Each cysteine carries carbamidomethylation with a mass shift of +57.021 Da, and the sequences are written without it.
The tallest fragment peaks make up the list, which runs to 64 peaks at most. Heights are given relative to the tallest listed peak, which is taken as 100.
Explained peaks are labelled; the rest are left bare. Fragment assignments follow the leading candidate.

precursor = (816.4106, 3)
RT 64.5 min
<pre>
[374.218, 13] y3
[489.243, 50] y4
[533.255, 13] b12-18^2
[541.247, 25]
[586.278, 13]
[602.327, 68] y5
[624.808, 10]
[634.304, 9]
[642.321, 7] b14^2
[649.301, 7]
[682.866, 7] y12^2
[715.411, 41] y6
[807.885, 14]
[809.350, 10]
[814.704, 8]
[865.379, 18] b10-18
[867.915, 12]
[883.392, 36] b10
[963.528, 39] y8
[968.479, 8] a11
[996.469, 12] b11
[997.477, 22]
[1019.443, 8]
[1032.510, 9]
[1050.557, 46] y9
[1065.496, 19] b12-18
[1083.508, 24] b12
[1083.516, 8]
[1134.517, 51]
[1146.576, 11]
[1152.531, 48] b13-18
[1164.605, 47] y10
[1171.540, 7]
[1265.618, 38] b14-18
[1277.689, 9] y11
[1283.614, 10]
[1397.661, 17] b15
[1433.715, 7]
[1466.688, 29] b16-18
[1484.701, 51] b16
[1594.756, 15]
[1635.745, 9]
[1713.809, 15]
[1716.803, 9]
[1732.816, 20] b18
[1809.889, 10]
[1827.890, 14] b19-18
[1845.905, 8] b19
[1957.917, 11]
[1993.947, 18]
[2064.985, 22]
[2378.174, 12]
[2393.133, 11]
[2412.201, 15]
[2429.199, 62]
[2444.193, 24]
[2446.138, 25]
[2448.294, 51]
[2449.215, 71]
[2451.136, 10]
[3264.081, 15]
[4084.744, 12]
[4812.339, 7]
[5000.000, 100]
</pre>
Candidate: TSGGHTPSASISSINSFTLLDAQR 0.90
Molecular formula: C103H167N31O38
Mass error: +0.5 ppm
Explained intensity: 47%
Backbone bonds with an ion: 11 of 23
Residues the ladder does not order: T1-S10, F17-T18, A22-R24

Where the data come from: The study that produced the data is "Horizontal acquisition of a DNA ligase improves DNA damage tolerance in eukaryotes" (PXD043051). The sample material stems from Adineta vaga. Experimental condition: material: whole animal soluble protein extract. The protein sample was treated with trypsin for digestion. For these measurements the instrument was timsTOF Pro.